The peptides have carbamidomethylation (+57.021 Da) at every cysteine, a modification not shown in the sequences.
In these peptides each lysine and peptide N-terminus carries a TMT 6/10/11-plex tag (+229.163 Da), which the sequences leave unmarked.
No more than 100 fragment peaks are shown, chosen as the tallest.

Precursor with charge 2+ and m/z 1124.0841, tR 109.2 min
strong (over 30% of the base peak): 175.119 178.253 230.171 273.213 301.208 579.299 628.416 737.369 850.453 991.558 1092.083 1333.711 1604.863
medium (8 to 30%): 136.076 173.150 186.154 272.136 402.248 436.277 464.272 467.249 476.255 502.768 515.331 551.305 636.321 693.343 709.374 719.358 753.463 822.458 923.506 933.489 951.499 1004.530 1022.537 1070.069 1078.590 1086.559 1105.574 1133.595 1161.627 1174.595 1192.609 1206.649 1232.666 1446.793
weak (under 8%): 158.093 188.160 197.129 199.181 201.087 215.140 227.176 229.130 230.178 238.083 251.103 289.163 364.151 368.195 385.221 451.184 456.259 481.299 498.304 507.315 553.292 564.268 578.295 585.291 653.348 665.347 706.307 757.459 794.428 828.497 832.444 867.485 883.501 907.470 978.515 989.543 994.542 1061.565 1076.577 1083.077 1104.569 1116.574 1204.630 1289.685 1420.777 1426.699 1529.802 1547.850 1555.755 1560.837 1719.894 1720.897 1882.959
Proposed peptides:
1. AYDGTITAM[Oxidation]SYAEILLNR, very strong
Molecular formula: C96[13C]4H160N23[15N]O32S; Precursor mass error: +3.6 ppm; Bond coverage: 17 of 17; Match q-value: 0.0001; From protein: CO-methylating acetyl-CoA synthase (Dhaf_2797, B8FXA2); Protein positions: 25-42; Species: Desulfitobacterium hafniense
Peak identities: b3 = 579.299 | intact tag = 230.171 | precursor-CH4SO^2 = 1092.083 | b1 = 301.208 | b5 = 737.369 | y15-CH4SO = 1604.863 | b6 = 850.453 | y8 = 991.558 | y1 = 175.119 | a1 = 273.213 | y12-CH4SO = 1333.711 | y5 = 628.416 | b7 = 951.499 | b8 = 1022.537 | y9 = 1078.590 | a5 = 709.374 | a2 = 436.277 | b2 = 464.272 | y11-CH4SO = 1232.666 | b4 = 636.321 | y10-CH4SO = 1161.627 | y2-NH3 = 272.136 | imm. Y = 136.076 | a6 = 822.458 | b7-H2O = 933.489 | b9-CH4SO = 1105.574 | y13-CH4SO = 1446.793 | b8-H2O = 1004.530 | y4 = 515.331 | a3 = 551.305 | a7 = 923.506 | b10-CH4SO = 1192.609 | y3 = 402.248 | b5-H2O = 719.358 | y6 = 757.459 | y7 = 828.497 | y2 = 289.163 | a8 = 994.542 | y3-NH3 = 385.221 | b13-CH4SO = 1555.755 | y9-NH3 = 1061.565 | internal AE = 201.087 | y1-NH3 = 158.093 | internal IL-CO = 199.181 | y16-CH4SO M+1 = 1720.897 | internal SY = 251.103 | b6-H2O = 832.444 | y14-CH4SO = 1547.850 | internal SYAE = 451.184 | y16-CH4SO = 1719.894 | y17-CH4SO = 1882.959 | internal YAE = 364.151 | internal TI-H2O = 197.129 | y4-NH3 = 498.304 | internal IL = 227.176 | internal TI = 215.140

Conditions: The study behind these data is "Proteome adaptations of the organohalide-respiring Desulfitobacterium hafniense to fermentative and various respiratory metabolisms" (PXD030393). The sample was sourced from Desulfitobacterium hafniense DCB-2. Sample details: strain: DCB-2; material: cells; extract: OFF-Gel peptide fraction; fraction: 01. The protease here was trypsin. Fragment spectra were generated by HCD and measured on Orbitrap Fusion Lumos.